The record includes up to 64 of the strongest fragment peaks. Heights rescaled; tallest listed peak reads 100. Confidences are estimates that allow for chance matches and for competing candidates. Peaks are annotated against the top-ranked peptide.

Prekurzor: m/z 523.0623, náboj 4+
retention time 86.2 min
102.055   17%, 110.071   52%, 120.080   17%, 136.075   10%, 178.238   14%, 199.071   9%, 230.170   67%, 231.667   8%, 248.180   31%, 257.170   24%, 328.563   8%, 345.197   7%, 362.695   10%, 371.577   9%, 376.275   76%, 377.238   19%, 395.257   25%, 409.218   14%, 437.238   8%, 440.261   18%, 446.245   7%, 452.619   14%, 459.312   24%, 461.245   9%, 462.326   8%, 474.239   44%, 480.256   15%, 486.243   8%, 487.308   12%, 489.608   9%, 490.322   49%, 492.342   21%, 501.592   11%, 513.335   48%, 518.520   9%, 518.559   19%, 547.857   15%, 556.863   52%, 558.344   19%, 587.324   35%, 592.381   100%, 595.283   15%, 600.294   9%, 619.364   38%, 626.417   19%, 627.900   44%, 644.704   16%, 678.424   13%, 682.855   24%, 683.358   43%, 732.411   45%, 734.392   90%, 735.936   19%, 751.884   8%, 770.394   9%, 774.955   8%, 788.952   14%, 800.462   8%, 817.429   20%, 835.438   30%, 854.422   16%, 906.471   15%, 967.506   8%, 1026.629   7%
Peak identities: {"102.055": "Imm-E", "110.071": "Imm-H", "120.080": "Imm-F", "230.170": "cleaved tag", "257.170": "y2²⁺", "328.563": "y4³⁺", "371.577": "y5³⁺", "376.275": "y1", "377.238": "b1", "395.257": "y6³⁺", "452.619": "y8³⁺", "459.312": "int. EK(+229.16)-CO", "462.326": "a2", "487.308": "int. EK(+229.16)", "490.322": "b2", "492.342": "y4²⁺", "513.335": "y2", "518.559": "prec-H2O⁴⁺", "547.857": "y5-H2O²⁺", "556.863": "y5²⁺", "558.344": "int. AEK(+229.16)", "592.381": "y6²⁺", "619.364": "b3", "626.417": "y3", "627.900": "y7²⁺", "678.424": "y8²⁺", "732.411": "b9²⁺", "734.392": "b4", "735.936": "y9²⁺", "788.952": "b10²⁺", "800.462": "y10²⁺", "817.429": "b5-H2O", "835.438": "b5", "906.471": "b6"}
Best hit: (+229.16)-FIEDTAAEK(+229.16)LHK(+229.16)
Match probability: 99%
Elemental formula: C87[13C]12H160N19[15N]3O26; Monoisotopic mass: 2088.2188 Da; Cleavages seen: 11 of 11; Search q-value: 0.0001; Source protein: N-acyl-aliphatic-L-amino acid amidohydrolase (GFUS, A0ABI8A0W7); Residues: 260-271; Precursor neutral mass: 2088.220 Da; Order not shown by the fragments: none

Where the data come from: The sample under study is from Felis catus. Experimental condition: material: kidney medulla. Protein digestion was performed with trypsin. Analysis was carried out on Orbitrap Fusion Lumos.